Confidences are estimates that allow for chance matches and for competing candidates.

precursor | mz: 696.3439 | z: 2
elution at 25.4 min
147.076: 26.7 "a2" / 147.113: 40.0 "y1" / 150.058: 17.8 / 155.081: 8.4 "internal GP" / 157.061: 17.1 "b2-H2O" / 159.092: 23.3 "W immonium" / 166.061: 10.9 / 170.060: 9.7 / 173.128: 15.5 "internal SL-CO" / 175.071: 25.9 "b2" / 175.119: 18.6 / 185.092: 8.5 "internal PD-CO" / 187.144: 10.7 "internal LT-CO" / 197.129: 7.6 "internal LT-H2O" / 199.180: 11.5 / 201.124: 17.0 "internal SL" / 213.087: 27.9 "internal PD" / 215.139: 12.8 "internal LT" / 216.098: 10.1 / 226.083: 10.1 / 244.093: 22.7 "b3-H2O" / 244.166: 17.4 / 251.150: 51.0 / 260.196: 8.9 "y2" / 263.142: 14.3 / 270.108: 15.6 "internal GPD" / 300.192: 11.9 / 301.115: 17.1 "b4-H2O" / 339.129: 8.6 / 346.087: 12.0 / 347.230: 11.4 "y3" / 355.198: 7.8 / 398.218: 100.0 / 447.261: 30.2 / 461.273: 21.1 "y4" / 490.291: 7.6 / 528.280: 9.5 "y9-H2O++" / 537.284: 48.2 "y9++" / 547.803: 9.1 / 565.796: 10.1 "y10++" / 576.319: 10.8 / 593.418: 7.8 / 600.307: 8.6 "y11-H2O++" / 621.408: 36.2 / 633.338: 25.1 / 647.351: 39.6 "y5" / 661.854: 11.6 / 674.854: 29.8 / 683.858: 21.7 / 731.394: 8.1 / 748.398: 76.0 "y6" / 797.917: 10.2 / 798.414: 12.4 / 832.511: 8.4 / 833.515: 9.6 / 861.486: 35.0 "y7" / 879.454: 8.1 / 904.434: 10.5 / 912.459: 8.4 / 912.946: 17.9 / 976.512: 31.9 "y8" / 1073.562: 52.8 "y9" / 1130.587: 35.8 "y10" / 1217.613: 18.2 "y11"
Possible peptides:
#1 SSSGPDLTWNSLK 99%
Elemental formula: C60H94N16O22
Explained intensity: 54%
Bonds covered: 11 of 12
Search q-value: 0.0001
Precursor neutral mass: 1390.673 Da

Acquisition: Enzymatic digestion was performed using trypsin. Acquisition details: instrument Orbitrap Exploris 240, fragmentation HCD.